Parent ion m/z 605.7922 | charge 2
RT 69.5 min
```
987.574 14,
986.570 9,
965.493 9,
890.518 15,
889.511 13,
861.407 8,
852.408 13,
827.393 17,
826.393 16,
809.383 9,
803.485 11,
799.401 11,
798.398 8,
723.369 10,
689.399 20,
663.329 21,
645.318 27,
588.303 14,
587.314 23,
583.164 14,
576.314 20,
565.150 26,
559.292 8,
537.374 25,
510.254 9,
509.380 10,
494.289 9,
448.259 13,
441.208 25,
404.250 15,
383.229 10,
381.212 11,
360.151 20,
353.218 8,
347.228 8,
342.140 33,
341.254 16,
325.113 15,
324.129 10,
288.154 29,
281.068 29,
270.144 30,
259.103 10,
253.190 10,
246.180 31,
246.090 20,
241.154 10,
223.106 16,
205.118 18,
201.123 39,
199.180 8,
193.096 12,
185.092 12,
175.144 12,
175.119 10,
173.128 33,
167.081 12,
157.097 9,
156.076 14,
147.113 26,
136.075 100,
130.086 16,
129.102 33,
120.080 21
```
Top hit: MNLENVESFK (90%)
Modifications: none
Formula: C52H83N13O18S
Share of listed intensity explained: 15%
Bonds covered: 6 of 9
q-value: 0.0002
Source protein: TGF-beta receptor type-2 (TGFBR2, P37173)
Taxon: Homo sapiens
Order not shown by the fragments: M1-N2, N5-V6, S8-F9
Fragment ions:
120.08,immonium F
129.10,y1-H2O
130.09,y1-NH3
147.11,y1
246.09,b2
381.21,y3
510.25,y4
723.37,y6
852.41,y7
965.49,y8

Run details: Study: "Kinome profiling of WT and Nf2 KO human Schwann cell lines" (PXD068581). Derived from Homo sapiens. The sample: strain: hTERT ipn02.3 2lambda Schwann cell line; material: cultured Schwann cells; genotype: NF2 knockout; clone: NF2 knockout clone 3; medium: DMEM with 10% fetal bovine serum; extract: multiplexed kinase inhibitor bead (MIB) enrichment. The peptides come from proteins digested with trypsin. Instrument: Q Exactive HF; fragmentation: HCD.